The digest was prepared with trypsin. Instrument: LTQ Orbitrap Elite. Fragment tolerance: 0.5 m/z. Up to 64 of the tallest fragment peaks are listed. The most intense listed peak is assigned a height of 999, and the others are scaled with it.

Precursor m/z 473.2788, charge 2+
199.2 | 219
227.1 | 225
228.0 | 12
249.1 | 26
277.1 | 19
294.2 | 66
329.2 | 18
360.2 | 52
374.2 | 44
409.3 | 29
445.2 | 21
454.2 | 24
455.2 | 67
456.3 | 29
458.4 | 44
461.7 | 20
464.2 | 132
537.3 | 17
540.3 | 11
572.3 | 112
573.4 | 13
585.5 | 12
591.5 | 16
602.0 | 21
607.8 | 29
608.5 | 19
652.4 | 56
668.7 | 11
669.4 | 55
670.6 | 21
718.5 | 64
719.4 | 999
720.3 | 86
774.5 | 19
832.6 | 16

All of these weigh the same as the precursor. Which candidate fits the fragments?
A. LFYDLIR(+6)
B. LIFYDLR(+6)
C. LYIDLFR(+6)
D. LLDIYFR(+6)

Candidate B: LIFYDLR(+6).

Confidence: firm
Identified fragments: 199.2 is a2, 227.1 is b2, 294.2 is y2, 360.2 is y5^2, 374.2 is b3, 409.3 is y3, 464.2 is parent-18^2, 572.3 is y4, 573.4 is y4 M+1, 652.4 is b5, 719.4 is y5, 720.3 is y5 M+1